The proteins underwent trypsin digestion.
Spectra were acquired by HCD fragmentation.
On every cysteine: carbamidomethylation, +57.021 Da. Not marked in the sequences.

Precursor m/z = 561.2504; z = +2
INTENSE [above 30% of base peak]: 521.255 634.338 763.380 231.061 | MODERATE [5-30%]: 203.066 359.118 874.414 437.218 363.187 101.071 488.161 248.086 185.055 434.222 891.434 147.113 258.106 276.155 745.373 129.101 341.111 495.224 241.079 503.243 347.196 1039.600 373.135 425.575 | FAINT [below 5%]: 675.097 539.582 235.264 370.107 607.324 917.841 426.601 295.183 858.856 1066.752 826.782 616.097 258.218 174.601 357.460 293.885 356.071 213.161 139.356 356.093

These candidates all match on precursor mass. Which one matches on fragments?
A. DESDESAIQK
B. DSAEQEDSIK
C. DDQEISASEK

Option C. The b and y ion matches total 1 for A, 2 for B and 11 for C.

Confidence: 99%
Identified fragments:
521.255 → y5
634.338 → y6
763.380 → y7
231.061 → b2
203.066 → a2
359.118 → b3
874.414 → y8-NH3
437.218 → y8-H2O++
363.187 → y3
101.071 → imm(Q)
488.161 → b4
434.222 → y4
891.434 → y8
147.113 → y1
258.106 → QE internal
276.155 → y2
745.373 → y7-H2O
129.101 → y1-H2O
341.111 → b3-H2O
495.224 → y9-NH3++
503.243 → y5-H2O
373.135 → DQE internal